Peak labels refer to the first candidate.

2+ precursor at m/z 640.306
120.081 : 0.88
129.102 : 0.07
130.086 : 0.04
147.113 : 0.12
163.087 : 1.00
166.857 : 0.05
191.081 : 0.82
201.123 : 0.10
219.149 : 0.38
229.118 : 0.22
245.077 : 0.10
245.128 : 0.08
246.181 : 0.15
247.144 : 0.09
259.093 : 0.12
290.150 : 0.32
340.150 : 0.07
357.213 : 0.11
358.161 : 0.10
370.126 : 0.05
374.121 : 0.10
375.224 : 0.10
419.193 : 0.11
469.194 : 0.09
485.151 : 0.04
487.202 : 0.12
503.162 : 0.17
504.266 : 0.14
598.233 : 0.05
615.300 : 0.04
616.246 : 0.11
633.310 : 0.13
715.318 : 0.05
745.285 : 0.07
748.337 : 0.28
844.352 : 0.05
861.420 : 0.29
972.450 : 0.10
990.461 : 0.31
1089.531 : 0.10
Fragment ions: y1 +K 147.113, y2 +V 246.181, y3 +E 375.224, y4 +E 504.266, y5 +E 633.310, y6 +D 748.337, y7 +L 861.420, y8 +E 990.461, y9 +V 1089.531, b1 +[+43.0058]-F 191.081, b2 +V 290.150, b3 +E 419.193, y1-H2O 129.102, y1-NH3 130.086, y3-H2O 357.213, y5-H2O 615.300, y8-H2O 972.450, a1 163.087, int VE-CO 201.123, int VE 229.118, int DE 245.077, int EE 259.093, int ELD-H2O 340.150, int ELD 358.161, int DEE 374.121, int ELDE 487.202, int DEEE 503.162, F immonium 120.081
Sequences that fit:
#1 [+43.0058]-FVELDEEEVK [0.99]
Modified residues: carbamylation on the N-terminus
Molecular formula: C56H86N12O22
Organism: Homo sapiens
Order taken from the database: none

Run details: The sample was taken from Homo sapiens. The sample: clinical group: histologically normal; time: adult; material: adrenal gland; extract: basic reversed-phase peptide fractionation; method: basic reversed-phase fractionation, LTQ Orbitrap Velos; fraction: 30. Fragmentation = HCD.